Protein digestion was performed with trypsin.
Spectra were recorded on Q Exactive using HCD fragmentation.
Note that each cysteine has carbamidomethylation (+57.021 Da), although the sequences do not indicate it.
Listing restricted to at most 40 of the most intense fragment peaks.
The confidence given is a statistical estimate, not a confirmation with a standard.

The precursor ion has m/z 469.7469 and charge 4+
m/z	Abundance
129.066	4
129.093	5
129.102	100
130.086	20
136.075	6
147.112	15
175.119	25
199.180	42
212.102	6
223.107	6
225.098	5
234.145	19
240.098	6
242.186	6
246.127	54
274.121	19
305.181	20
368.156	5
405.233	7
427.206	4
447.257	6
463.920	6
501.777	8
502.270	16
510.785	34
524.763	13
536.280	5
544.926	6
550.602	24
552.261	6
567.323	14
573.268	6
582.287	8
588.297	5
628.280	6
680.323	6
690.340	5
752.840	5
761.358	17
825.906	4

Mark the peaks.
mz,ion
147.112,y1 +K
234.145,y2 +S
305.181,y3 +A
447.257,y5 +AA
690.340,y7 +EN
524.763,y10 2+ +TEK
761.358,y14 2+
550.602,y15 3+ +K
588.297,y16 3+ +I
129.102,y1-H2O
130.086,y1-NH3
573.268,y11-H2O 2+
752.840,y14-NH3 2+
199.180,a2

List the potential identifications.
LIKTEQDTEKENAAASK
Conf.: secure
Other possibilities: nothing close

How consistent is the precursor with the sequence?
That is an error of 0.0 ppm, since the calculated m/z is 469.7469.